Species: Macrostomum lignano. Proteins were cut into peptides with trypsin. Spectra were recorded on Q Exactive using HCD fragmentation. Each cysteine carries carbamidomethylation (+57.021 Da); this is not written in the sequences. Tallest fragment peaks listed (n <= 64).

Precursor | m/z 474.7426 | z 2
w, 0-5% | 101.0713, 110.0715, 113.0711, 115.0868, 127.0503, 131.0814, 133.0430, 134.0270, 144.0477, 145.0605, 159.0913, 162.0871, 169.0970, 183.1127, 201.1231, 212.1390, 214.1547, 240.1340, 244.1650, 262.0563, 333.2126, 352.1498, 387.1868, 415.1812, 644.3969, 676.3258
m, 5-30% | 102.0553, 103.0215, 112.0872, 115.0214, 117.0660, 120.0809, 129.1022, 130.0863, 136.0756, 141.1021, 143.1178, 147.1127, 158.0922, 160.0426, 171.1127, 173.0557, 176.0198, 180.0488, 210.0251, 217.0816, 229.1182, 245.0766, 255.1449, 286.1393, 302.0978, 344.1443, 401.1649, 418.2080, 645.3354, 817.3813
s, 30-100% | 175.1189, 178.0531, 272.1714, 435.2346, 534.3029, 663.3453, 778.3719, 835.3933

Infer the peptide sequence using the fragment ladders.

The precursor at m/z 474.7426, charge 2+, has a neutral mass of 947.471 Da.

The y ladder begins at 19.018 (water plus a proton) and is read from the C-terminus:
y1 175.1189: +156.1011 = R
y2 272.1714: +97.0525 = P
y3 435.2346: +163.0632 = Y
y4 534.3029: +99.0683 = V
y5 663.3453: +129.0424 = E
y6 778.3719: +115.0266 = D
y7 835.3933: +57.0214 = G
The last y ion falls 113.08 short of MH+, which corresponds to L/I

b ladder, starting at 1.007 for a proton, read from the N-terminus:
b2 171.1127: +170.1054 = tentatively A + V, or G + L/I, order unknown
b3 286.1393: +115.0266 = D
b4 415.1812: +129.0419 = E

The spectrum is assigned to LGDEVYPR, calculated mass 947.471 Da. The masses do not tell L from I, so that choice is not read from the ladders.

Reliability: firm
Fragment assignments:
mz,ion
175.12,y1+
272.17,y2+
435.23,y3+
534.30,y4+
663.35,y5+
778.37,y6+
835.39,y7+
171.11,b2+
286.14,b3+
415.18,b4+
158.09,y1-NH3+
255.14,y2-NH3+
645.34,y5-H2O+
817.38,y7-H2O+
143.12,a2+
387.19,a4+
145.06,GD-CO internal
173.06,GD internal
201.12,EV-CO internal
217.08,DE-CO internal
229.12,EV internal
245.08,DE internal
302.10,GDE internal
344.14,DEV internal
401.16,GDEV internal
102.06,imm E
112.09,imm R-NH3
136.08,imm Y